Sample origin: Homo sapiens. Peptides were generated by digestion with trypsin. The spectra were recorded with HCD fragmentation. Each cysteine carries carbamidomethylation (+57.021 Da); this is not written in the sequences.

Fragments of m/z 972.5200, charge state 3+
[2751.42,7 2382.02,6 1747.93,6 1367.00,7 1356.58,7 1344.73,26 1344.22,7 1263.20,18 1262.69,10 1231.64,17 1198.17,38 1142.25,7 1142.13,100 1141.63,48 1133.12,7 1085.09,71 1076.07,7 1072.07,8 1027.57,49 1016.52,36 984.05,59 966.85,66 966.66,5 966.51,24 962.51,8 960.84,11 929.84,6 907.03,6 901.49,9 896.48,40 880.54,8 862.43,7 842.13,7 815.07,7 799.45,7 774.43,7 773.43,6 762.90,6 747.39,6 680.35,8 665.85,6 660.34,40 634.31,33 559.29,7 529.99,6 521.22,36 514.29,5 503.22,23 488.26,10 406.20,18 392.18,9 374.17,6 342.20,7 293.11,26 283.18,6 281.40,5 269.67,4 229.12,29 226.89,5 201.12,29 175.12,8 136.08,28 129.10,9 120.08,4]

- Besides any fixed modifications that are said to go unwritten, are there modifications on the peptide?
  None.

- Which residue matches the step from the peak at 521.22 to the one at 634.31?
  The residue mass of leucine or isoleucine (L/I) is 113.08, which matches the gap of 113.09.

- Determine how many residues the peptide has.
  27 residues in total.

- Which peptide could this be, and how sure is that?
  EVYELLDSPGKVLLQSKDQITAGNAAR (confidence 99%)

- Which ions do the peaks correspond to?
  175.12 y1 | 488.26 y5 | 559.29 y6 | 660.34 y7 | 773.43 y8 | 901.49 y9 | 1016.52 y10 | 680.35 y13 2+ | 907.03 y17 2+ | 984.05 y19 2+ | 1027.57 y20 2+ | 1085.09 y21 2+ | 1141.63 y22 2+ | 1198.17 y23 2+ | 1262.69 y24 2+ | 842.13 y24 3+ | 1344.22 y25 2+ | 896.48 y25 3+ | 229.12 b2 | 392.18 b3 | 521.22 b4 | 634.31 b5 | 747.39 b6 | 862.43 b7 | 1231.64 b11 | 665.85 b12 2+ | 1072.07 b19 2+ | 1076.07 y21-H2O 2+ | 1133.12 y22-NH3 2+ | 374.17 b3-H2O | 503.22 b4-H2O | 201.12 a2 | 966.51 precursor-H2O 3+ | 966.85 precursor-NH3 3+ | 283.18 internal PGK | 293.11 internal YE | 342.20 internal LLD | 406.20 internal YEL | 136.08 Imm-Y | 1142.13 y22 2+ isotope | 1263.20 y24 2+ isotope